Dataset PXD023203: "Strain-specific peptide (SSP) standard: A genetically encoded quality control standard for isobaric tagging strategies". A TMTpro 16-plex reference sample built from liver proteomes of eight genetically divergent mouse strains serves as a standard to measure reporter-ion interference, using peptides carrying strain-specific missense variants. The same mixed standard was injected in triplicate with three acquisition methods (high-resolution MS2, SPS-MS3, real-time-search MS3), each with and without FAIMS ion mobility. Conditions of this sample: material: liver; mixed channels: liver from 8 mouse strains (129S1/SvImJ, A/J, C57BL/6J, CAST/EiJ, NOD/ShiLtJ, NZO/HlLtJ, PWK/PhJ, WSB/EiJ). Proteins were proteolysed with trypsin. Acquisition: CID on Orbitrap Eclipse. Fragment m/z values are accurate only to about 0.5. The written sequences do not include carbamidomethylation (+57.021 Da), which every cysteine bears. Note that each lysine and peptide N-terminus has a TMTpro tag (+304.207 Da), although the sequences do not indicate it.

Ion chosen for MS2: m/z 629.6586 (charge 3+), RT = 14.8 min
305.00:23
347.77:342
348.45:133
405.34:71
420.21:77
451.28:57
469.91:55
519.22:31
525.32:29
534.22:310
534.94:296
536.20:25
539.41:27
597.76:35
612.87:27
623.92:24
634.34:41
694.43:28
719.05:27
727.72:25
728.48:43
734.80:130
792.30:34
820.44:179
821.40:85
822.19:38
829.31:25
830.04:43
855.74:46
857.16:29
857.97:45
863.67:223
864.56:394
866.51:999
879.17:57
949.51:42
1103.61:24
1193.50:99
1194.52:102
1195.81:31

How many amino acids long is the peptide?
Peptide length = 11 residues.

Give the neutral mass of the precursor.
The calculation (m/z − 1.00728) × 3 returns 1885.954 Da.

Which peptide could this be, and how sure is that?
DVDADEEDSRK [confident, 99%]

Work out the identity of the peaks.
y1 at 451.28, y3 at 694.43, y3 2+ at 347.77, y4 2+ at 405.34, y5 2+ at 469.91, y6 2+ at 534.22, y10 2+ at 734.80, b1 at 420.21, b2 at 519.22, b3 at 634.34, b5 at 820.44, b6 at 949.51, b8 at 1193.50, b10 2+ at 719.05, y6-H2O 2+ at 525.32, b5 M+1 at 821.40